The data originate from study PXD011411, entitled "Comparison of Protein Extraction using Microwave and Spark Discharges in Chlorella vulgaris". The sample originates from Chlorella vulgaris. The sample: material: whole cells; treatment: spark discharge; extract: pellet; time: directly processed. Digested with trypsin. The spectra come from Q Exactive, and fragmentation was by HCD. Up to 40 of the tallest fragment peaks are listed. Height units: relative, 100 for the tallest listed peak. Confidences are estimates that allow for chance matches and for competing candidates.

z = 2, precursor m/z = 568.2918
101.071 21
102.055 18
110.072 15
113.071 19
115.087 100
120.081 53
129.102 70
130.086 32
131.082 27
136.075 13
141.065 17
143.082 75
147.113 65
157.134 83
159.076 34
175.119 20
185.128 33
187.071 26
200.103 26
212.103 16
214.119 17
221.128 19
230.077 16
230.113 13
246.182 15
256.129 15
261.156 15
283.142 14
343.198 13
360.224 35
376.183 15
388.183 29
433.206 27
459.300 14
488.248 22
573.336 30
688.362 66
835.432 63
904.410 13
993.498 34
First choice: AAGTFDNVNVK (confidence 99%)
PTMs: none | Calculated mass: 1134.5669 Da | Mass error: +1.9 ppm | Matched intensity: 68% | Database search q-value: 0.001 | Protein match: Rhodanese domain-containing protein (D9Q98_008993, A0A9D4TH21) | Order not shown by the fragments: N7-V8
Fragment assignments: {"y1+": 147.11, "y2+": 246.18, "y3+": 360.22, "y5+": 573.34, "y6+": 688.36, "y7+": 835.43, "y9+": 993.50, "b2+": 143.08, "b3+": 200.10, "y1-H2O+": 129.10, "y1-NH3+": 130.09, "y3-NH3+": 343.20, "y9-H2O++": 488.25, "b4-H2O+": 283.14, "a2+": 115.09, "internal GT-CO": 131.08, "internal GT-H2O": 141.07, "internal GT": 159.08, "internal AGT-H2O": 212.10, "internal NV": 214.12, "internal DN": 230.08, "internal AGT": 230.11, "imm. F": 120.08}